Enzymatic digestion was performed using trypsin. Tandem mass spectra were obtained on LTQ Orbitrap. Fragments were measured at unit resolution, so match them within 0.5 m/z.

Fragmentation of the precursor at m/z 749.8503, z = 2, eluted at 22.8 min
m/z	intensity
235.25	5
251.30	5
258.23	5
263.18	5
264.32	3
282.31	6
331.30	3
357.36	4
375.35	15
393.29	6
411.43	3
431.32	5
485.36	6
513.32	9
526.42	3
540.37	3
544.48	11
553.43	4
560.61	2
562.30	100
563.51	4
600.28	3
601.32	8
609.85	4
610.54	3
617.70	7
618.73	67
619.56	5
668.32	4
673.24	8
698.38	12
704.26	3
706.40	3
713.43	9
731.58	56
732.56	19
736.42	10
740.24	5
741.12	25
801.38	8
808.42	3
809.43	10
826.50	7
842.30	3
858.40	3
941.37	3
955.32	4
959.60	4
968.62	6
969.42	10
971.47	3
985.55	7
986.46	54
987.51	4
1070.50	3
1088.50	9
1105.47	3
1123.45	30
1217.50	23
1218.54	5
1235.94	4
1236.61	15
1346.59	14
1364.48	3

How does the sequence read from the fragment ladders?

For precursor m/z 749.8503 and charge 2+: neutral mass 1497.686 Da.

With water plus a proton (19.018) as the starting point, the y ladder from the C-terminus reads:
y? 282.31: +263.29 = a gap that this step does not resolve
y? 540.37: +258.06 = a mass that would fit E + E
y? 698.38: +158.01 = a gap that fits A + S, or G + T (order open)
y? 826.50: +128.12 = K/Q
y? 986.46: +159.96 = C(+57.02)
y? 1123.45: +136.99 = H
y? 1236.61: +113.16 = L/I
Going from the last y ion to the whole peptide (MH+): 262.08 = a gap that fits D + F, or D + M(+15.99), or M + M, or V + Y (order open)

Stepping through the b ions from the N-terminus, beginning from a proton (1.007):
b2 263.18: +262.17 = a gap that fits D + F, or D + M(+15.99), or M + M, or V + Y (order open)
b4 513.32: +250.14 = a gap that fits H + L/I, or S + Y (order open)
b5 673.24: +159.92 = C(+57.02)
b6 801.38: +128.14 = K/Q
b7 858.40: +57.02 = G
b8 959.60: +101.20 = T
b9 1088.50: +128.90 = E
b10 1217.50: +129.00 = E
b11 1346.59: +129.09 = E
Subtracting water and the last b ion from MH+: 134.09 = a gap that this step does not resolve

What the steps support is [262.17]LHC(cam)(K/Q)GTEEE[134.09]; they leave the rest open. Read L as L or I.

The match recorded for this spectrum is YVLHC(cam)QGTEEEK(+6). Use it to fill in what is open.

The gap of 262.17 is YV, calculated 262.132.
The gap of 134.09 is K(+6), calculated 134.115.
The whole peptide comes to 1497.687 Da, against 1497.686 measured.

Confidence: 99%
Peak annotations: 282.31 (y2) | 540.37 (y4) | 698.38 (y6) | 826.50 (y7) | 986.46 (y8) | 1123.45 (y9) | 562.30 (y9²⁺) | 1236.61 (y10) | 618.73 (y10²⁺) | 668.32 (y11²⁺) | 263.18 (b2) | 513.32 (b4) | 673.24 (b5) | 801.38 (b6) | 858.40 (b7) | 959.60 (b8) | 1088.50 (b9) | 1217.50 (b10) | 1346.59 (b11) | 393.29 (y3-H2O) | 808.42 (y7-H2O) | 809.43 (y7-NH3) | 969.42 (y8-NH3) | 1105.47 (y9-H2O) | 941.37 (b8-H2O) | 1070.50 (b9-H2O) | 235.25 (a2) | 485.36 (a4) | 741.12 (p-H2O²⁺) | 987.51 (y8 13C)